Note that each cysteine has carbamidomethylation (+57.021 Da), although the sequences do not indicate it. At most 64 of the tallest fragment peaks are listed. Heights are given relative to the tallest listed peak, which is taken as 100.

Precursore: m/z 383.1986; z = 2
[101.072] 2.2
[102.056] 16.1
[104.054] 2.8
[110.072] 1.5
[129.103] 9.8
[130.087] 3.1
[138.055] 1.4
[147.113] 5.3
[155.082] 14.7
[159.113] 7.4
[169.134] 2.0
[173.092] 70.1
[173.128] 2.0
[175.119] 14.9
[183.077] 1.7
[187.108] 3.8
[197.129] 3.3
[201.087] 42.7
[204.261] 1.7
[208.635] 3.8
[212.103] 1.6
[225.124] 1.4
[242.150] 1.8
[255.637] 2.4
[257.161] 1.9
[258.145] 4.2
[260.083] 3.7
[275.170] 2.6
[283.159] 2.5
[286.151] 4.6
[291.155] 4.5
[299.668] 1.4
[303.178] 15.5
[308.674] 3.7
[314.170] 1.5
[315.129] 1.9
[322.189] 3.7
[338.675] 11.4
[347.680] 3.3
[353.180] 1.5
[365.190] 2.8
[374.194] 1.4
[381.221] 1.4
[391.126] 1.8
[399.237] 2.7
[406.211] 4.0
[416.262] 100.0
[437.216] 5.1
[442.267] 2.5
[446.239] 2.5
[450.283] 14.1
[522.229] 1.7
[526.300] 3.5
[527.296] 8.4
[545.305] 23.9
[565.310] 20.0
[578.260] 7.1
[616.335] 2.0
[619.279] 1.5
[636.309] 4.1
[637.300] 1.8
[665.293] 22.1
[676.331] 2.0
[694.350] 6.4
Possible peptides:
* AEVYGAR 75%
Interpreted peaks:
175.119,y1
303.178,y3
565.310,y5
283.159,y5++
694.350,y6
347.680,y6++
201.087,b2
286.151,y3-NH3
338.675,y6-H2O++
183.077,b2-H2O
173.092,a2
374.194,prec-H2O++
102.056,imm E

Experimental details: Taxon: Homo sapiens. Sample details: run type: pooled QC; method: Q Exactive HF-X, label-free data-dependent acquisition, unfractionated. The protease used was trypsin. MS2 fragmentation method: HCD.